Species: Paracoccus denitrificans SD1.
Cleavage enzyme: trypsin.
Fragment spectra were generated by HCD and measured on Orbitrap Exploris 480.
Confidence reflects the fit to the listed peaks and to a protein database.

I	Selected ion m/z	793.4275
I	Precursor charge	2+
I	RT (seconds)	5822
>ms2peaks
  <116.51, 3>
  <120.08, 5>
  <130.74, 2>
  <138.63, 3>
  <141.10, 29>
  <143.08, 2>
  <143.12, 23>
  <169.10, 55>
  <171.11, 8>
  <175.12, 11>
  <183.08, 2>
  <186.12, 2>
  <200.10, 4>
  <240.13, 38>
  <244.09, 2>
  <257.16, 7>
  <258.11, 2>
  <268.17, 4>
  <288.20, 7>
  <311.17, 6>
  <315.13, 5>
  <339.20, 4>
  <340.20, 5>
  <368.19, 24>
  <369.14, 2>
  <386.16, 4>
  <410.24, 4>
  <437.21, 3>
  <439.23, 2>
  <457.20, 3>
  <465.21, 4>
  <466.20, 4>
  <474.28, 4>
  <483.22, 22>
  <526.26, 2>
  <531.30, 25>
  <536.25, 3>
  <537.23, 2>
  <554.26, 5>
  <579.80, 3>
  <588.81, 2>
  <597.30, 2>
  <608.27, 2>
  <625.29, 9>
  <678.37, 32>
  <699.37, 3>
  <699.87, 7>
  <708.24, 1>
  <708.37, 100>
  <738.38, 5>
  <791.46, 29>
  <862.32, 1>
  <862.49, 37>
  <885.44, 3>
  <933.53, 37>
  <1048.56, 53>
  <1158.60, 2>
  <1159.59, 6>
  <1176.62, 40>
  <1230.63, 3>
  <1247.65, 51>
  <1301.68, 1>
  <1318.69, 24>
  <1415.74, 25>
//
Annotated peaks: y1 at 175.12, y2 at 288.20, y3 at 474.28, y4 at 531.30, y5 at 678.37, y6 at 791.46, y7 at 862.49, y8 at 933.53, y9 at 1048.56, y10 at 1176.62, y10++ at 588.81, y11 at 1247.65, y12 at 1318.69, y13 at 1415.74, y13++ at 708.37, b2 at 171.11, b3 at 268.17, b4 at 339.20, b5 at 410.24, y10-H2O at 1158.60, y10-NH3 at 1159.59, y10-H2O++ at 579.80, y11-NH3 at 1230.63, y13-H2O++ at 699.37, y13-NH3++ at 699.87, a2 at 143.12, internal PA-CO at 141.10, internal AA at 143.08, internal PA at 169.10, internal AQ at 200.10, internal PAA at 240.13, internal QD at 244.09, internal DAA at 258.11, internal AQD at 315.13, internal PAAQ at 368.19, internal AAQD at 386.16, internal PAAQD at 483.22, internal PAAQDA at 554.26, immonium F at 120.08
Best candidate: AVPAAQDAALFGWLR (99%)
Modifications: none; Theoretical neutral mass: 1584.8413 Da; Precursor mass error: -0.5 ppm; Organism: Paracoccus denitrificans; Observed mass: 1584.840 Da; Residues the ladder does not order: A1-V2